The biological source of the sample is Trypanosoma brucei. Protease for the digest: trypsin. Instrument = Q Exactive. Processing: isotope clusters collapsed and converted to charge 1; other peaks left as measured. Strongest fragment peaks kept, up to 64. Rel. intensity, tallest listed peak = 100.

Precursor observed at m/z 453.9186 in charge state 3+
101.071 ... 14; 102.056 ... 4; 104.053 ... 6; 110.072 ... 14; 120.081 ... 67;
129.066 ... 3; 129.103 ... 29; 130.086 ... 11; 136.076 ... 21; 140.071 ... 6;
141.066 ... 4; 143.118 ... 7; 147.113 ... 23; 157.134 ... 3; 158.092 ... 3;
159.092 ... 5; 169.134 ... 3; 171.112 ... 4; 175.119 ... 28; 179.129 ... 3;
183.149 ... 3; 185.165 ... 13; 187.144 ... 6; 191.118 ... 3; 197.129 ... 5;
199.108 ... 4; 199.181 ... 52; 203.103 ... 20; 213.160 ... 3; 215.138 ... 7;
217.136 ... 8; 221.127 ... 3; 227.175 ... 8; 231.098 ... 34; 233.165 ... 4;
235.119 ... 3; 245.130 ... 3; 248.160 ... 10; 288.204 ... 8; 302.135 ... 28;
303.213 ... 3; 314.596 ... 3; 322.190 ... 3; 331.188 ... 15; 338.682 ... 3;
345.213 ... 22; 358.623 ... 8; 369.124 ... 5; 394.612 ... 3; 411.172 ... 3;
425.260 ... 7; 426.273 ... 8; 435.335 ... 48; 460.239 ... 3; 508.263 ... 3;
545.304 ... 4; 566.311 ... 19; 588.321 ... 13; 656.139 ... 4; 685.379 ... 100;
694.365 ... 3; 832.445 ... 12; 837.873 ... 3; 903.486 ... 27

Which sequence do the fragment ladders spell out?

Precursor record: m/z 453.9186 | charge 3+ | neutral mass 1358.734 Da.

For the y series, read from the C-terminus and start from water plus a proton (19.018):
y1 175.119: +156.101 = R
y2 288.204: +113.085 = L/I
y3 425.260: +137.056 = H
y4 588.321: +163.061 = Y
y5 685.379: +97.058 = P
y6 832.445: +147.066 = F
y7 903.486: +71.041 = A
The whole peptide (MH+) lies 456.26 above the last y ion, matching an open gap

The steps fix [gap 456.26]AFPYHLR, where a mass stands for residues that they leave open. Mass does not tell L from I, so L stands for either.

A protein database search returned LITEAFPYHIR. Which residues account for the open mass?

456.26: LITE, 456.258 by calculation
Calculated mass 1358.735 Da; observed 1358.734 Da.

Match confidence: 99%
Marked peaks: 102.056 (E immonium), 110.072 (H immonium), 120.081 (F immonium), 136.076 (Y immonium), 158.092 (y1-NH3), 175.119 (y1), 187.144 (internal IT-CO), 197.129 (internal IT-H2O), 199.181 (a2), 203.103 (internal TE-CO), 215.138 (internal IT), 227.175 (b2), 231.098 (internal TE), 245.130 (internal FP), 288.204 (y2), 302.135 (internal TEA), 425.260 (y3), 588.321 (y4), 685.379 (y5), 832.445 (y6), 903.486 (y7)